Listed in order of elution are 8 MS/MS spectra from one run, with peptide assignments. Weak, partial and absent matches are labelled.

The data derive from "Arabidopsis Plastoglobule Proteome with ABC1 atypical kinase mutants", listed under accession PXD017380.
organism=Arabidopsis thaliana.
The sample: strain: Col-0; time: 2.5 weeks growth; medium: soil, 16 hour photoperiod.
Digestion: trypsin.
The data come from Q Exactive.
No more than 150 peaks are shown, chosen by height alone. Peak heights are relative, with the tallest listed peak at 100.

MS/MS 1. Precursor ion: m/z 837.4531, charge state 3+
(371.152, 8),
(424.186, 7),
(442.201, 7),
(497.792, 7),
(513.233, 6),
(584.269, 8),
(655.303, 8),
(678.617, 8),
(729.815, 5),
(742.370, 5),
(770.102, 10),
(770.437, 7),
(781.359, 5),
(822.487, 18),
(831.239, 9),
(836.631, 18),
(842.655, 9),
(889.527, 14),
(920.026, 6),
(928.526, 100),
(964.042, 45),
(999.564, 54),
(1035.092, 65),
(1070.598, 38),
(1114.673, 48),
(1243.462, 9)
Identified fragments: 889.527 is y8+ | 1114.673 is y10+ +PK | 822.487 is y16++ | 928.526 is y18++ +PD | 964.042 is y19++ +A | 999.564 is y20++ +A | 1035.092 is y21++ +A | 1070.598 is y22++ +A | 770.102 is y24+++ +PA | 371.152 is b4+ | 442.201 is b5+ +A | 513.233 is b6+ +A | 584.269 is b7+ +A | 655.303 is b8+ +A | 920.026 is y18-NH3++ | 424.186 is b5-H2O+ | 770.437 is y24+++ isotope
Top candidate: DSPAAAAAPDGATATKPKPPPIGPK(fo)R
Chance of being right: 0.30
Next best: n/a
Precursor neutral mass: 2509.337 Da

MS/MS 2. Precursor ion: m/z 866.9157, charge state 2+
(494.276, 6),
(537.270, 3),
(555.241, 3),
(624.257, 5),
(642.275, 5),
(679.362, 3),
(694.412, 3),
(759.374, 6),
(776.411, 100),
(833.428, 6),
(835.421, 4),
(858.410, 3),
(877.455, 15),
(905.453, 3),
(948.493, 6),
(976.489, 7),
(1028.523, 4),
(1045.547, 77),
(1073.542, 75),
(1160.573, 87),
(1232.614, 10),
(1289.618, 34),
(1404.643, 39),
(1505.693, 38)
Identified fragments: 494.276 is y4+ | 776.411 is y7+ +PGQ | 877.455 is y8+ +T | 948.493 is y9+ +A | 1045.547 is y10+ +P | 1160.573 is y11+ +S(fo) | 1289.618 is y12+ +E | 1404.643 is y13+ +D | 1505.693 is y14+ +T | 759.374 is y7-NH3+ | 1028.523 is y10-NH3+ | 555.241 is b5-H2O+
Top candidate: LNTDES(fo)PATPGQYGVR
Chance of being right: 0.35
Next best: LNTDESPAT(fo)PGQYGVR (0.30)
Too few site-determining ions to place the modification firmly.
Precursor neutral mass: 1731.817 Da

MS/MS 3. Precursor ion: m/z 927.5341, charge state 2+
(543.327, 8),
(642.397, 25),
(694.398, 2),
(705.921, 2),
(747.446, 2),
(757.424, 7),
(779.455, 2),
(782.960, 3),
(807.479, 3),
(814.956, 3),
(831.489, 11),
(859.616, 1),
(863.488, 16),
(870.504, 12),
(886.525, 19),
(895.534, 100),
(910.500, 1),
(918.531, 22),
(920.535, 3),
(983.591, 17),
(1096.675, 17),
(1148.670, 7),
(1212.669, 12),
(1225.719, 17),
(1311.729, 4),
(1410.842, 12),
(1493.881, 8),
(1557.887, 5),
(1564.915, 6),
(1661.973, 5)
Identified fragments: 543.327 is y5+ | 642.397 is y6+ +V | 757.424 is y7+ +D | 870.504 is y8+ +I | 983.591 is y9+ +I | 1096.675 is y10+ +I | 1225.719 is y11+ +E | 1410.842 is y12+ +K(cam) | 705.921 is y12++ | 1557.887 is y13+ +M(ox) | 814.956 is y14++ +A | 863.488 is y15++ +P | 1212.669 is b10+ | 1311.729 is b11+ +V | 1493.881 is y13-CH4SO+ | 1564.915 is y14-CH4SO+ | 782.960 is y14-CH4SO++ | 1661.973 is y15-CH4SO+ | 831.489 is y15-CH4SO++ | 807.479 is b7-CH4SO+ | 1148.670 is b10-CH4SO+ | 895.534 is precursor-CH4SO++ | 918.531 is precursor-H2O++
Top candidate: KPAM(ox)K(cam)EIIIDVPLASR
Chance of being right: 0.75
Next best: n/a
Precursor neutral mass: 1853.054 Da

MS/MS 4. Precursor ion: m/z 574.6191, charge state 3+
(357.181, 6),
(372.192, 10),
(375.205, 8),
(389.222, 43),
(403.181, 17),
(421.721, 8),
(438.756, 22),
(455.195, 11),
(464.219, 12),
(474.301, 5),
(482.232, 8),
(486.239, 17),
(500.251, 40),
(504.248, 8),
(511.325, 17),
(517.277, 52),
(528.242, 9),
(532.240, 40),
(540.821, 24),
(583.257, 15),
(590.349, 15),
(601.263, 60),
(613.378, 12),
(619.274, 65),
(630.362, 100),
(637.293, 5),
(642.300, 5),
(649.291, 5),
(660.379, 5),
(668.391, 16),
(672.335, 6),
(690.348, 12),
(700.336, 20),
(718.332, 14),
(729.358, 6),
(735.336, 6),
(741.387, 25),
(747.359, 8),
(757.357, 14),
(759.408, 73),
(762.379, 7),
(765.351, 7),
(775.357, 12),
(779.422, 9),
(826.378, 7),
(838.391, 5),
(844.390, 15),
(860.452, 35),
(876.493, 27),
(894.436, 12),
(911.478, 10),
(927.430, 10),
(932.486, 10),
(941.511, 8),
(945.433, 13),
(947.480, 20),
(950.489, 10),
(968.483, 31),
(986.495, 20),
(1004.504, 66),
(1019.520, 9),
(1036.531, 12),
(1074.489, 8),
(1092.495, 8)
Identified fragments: 389.222 is y4+ | 517.277 is y5+ +Q | 630.362 is y6+ +L | 759.408 is y7+ +E | 860.452 is y8+ +T | 947.480 is y9+ +S | 1004.504 is y10+ +G | 532.240 is b5+ | 619.274 is b6+ +S | 718.332 is b7+ +V | 775.357 is b8+ +G | 1092.495 is b11+ +STE | 372.192 is y4-NH3+ | 500.251 is y5-NH3+ | 741.387 is y7-H2O+ | 421.721 is y8-H2O++ | 986.495 is y10-H2O+ | 601.263 is b6-H2O+ | 700.336 is b7-H2O+ | 757.357 is b8-H2O+ | 844.390 is b9-H2O+ | 945.433 is b10-H2O+ | 1074.489 is b11-H2O+ | 504.248 is a5+ | 690.348 is a7+
Top candidate: PGTFESVGSTELQNAGK
Chance of being right: 0.99
Next best: n/a
Matched intensity: 64%
Cleavages seen: 9 of 16
Precursor neutral mass: 1720.835 Da
Order not shown by the fragments: P1-E5, N14-K17

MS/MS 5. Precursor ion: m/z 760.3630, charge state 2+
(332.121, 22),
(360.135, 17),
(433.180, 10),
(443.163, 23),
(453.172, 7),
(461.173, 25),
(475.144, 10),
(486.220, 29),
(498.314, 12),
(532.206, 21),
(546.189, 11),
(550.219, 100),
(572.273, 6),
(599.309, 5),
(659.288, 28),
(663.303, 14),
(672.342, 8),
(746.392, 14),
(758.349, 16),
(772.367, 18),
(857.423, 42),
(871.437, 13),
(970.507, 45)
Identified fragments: -
Top candidate: no peptide assigned
Precursor neutral mass: 1518.711 Da

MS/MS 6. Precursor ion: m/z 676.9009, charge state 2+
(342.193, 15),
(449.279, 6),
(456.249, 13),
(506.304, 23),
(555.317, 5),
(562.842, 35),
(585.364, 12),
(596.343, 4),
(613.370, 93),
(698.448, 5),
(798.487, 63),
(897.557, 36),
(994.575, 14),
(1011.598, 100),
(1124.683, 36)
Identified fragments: 613.370 is y5+ | 798.487 is y6+ +K(cam) | 897.557 is y7+ +V | 449.279 is y7++ | 1011.598 is y8+ +N | 506.304 is y8++ | 1124.683 is y9+ +I | 562.842 is y9++ | 456.249 is b4+ | 555.317 is b5+ +V | 596.343 is y5-NH3+ | 994.575 is y8-NH3+
Top candidate: DIINVK(cam)PLIDR
Chance of being right: 0.75
Next best: n/a
Precursor neutral mass: 1351.787 Da

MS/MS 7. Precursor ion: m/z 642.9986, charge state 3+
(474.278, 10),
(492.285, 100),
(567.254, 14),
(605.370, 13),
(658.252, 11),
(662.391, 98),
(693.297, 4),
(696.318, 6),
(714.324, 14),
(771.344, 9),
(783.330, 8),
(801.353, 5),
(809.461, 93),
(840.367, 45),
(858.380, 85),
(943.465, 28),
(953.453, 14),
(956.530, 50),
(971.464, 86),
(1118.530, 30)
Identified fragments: 492.285 is y4+ | 605.370 is y5+ +L | 662.391 is y6+ +G | 809.461 is y7+ +F | 956.530 is y8+ +F | 567.254 is b5+ | 714.324 is b6+ +F | 801.353 is b7+ +S | 858.380 is b8+ +G | 971.464 is b9+ +L | 1118.530 is b10+ +F | 474.278 is y4-H2O+ | 696.318 is b6-H2O+ | 840.367 is b8-H2O+ | 953.453 is b9-H2O+ | 943.465 is a9+
Top candidate: TVHNN(deam)FSGLFFGLPFTK
Chance of being right: 0.60
Next best: TVHN(deam)NFSGLFFGLPFTK (0.40)
Too few site-determining ions to place the modification firmly.
Precursor neutral mass: 1925.974 Da

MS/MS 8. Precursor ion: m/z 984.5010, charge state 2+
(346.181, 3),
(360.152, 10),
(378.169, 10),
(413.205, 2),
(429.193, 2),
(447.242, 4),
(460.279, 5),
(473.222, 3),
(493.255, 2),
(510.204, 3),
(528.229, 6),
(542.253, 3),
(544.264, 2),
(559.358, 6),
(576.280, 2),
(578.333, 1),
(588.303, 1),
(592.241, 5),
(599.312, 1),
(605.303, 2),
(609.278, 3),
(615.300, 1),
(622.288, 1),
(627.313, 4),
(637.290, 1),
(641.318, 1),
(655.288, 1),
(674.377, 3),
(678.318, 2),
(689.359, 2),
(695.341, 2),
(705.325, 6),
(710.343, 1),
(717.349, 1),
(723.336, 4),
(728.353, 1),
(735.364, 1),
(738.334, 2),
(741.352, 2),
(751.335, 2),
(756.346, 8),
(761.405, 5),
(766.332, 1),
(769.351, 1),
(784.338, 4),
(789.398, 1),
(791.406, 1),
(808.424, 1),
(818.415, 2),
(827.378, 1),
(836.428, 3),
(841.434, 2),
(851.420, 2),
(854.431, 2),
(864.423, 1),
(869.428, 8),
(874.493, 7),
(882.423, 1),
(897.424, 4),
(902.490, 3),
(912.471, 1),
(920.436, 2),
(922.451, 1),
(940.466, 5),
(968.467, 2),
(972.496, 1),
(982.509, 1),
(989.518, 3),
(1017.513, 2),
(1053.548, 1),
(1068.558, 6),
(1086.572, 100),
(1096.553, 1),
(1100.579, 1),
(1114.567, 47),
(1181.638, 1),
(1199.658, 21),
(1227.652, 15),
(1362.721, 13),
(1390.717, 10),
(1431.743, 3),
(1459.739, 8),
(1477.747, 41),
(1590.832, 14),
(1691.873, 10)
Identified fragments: 460.279 is y4+ | 674.377 is y6+ +DV | 761.405 is y7+ +S | 874.493 is y8+ +L | 989.518 is y9+ +D | 1086.572 is y10+ +P | 1199.658 is y11+ +L | 1362.721 is y12+ +Y | 1477.747 is y13+ +S(fo) | 1590.832 is y14+ +L | 1691.873 is y15+ +T | 378.169 is b3+ +FET | 769.351 is b6+ +LS(fo)Y | 882.423 is b7+ +L | 972.496 is y9-NH3+ | 1068.558 is y10-H2O+ | 1181.638 is y11-H2O+ | 1459.739 is y13-H2O+ | 751.335 is b6-H2O+ | 864.423 is b7-H2O+ | 741.352 is a6+ | 854.431 is a7+ | 413.205 is internal PDLS | 528.229 is internal PDLSD
Top candidate: FETLS(fo)YLPDLSDVELAK
Chance of being right: 0.50
Next best: FETLSYLPDLS(fo)DVELAK (0.30)
Too few site-determining ions to place the modification firmly.
Precursor neutral mass: 1966.987 Da